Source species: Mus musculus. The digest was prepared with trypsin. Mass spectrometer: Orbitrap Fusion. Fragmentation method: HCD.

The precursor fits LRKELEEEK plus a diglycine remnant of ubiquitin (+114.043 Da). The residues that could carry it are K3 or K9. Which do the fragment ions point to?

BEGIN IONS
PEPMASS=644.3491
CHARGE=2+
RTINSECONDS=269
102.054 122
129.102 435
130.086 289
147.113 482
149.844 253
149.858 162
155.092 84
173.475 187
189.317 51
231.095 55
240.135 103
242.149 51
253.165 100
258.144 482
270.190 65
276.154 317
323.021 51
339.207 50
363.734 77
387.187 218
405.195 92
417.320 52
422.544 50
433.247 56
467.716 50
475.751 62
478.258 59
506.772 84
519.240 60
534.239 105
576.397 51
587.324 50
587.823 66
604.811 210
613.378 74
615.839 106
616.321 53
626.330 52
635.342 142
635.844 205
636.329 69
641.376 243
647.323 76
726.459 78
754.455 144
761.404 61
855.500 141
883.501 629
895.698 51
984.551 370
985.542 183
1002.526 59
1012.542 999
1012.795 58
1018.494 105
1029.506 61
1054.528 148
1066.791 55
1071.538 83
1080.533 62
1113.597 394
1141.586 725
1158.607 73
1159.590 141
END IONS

The ion evidence from b6 at 883.501, b7 at 1012.542 and b8 at 1141.586 matches a modified K3 and not a modification on K9. Localized to K3: LRK(+114.04)ELEEEK.

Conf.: secure, 99%
What each peak is:
147.113,y1
276.154,y2
405.195,y3
534.239,y4
647.323,y5
1018.494,y7
270.190,b2
641.376,b4
754.455,b5
883.501,b6
1012.542,b7
506.772,b7++
1141.586,b8
129.102,y1-H2O
130.086,y1-NH3
258.144,y2-H2O
387.187,y3-H2O
253.165,b2-NH3
433.247,b6-H2O++
613.378,a4
726.459,a5
855.500,a6
984.551,a7
635.342,precursor-H2O++
635.844,precursor-NH3++
102.054,immonium E